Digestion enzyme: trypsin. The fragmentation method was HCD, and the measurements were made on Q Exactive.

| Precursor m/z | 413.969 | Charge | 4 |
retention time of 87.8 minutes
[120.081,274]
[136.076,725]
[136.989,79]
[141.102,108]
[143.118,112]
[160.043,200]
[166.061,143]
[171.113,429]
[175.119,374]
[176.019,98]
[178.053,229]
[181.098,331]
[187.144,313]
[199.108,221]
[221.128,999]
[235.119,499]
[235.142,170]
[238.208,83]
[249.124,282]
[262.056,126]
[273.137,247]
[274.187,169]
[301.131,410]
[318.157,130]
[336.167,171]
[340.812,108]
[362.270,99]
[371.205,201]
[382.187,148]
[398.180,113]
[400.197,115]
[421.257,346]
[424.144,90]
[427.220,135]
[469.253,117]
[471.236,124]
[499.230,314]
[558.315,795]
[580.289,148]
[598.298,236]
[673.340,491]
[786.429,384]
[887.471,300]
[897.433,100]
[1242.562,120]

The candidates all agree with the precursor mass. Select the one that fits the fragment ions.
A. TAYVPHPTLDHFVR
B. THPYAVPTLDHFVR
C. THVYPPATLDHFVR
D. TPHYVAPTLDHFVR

Choice D, TPHYVAPTLDHFVR. b and y ions with a match: 7 for A, 9 for B, 8 for C and 11 for D.

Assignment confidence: 99%
Annotation:
- y4+, 558.315
- Y immonium, 136.076
- int(PH), 235.119
- y5+, 673.340
- a2+, 171.113
- int(HY), 301.131
- y6+, 786.429
- y1+, 175.119
- y3+, 421.257
- b2-H2O+, 181.098
- b4+, 499.230
- y7+, 887.471
- F immonium, 120.081
- int(HY-CO), 273.137
- b5+, 598.298
- b2+, 199.108
- b3+, 336.167
- y2+, 274.187
- b5-H2O+, 580.289
- int(PTLD), 427.220
- b3-H2O+, 318.157
- a4+, 471.236
- int(HYV), 400.197
- int(PHY), 398.180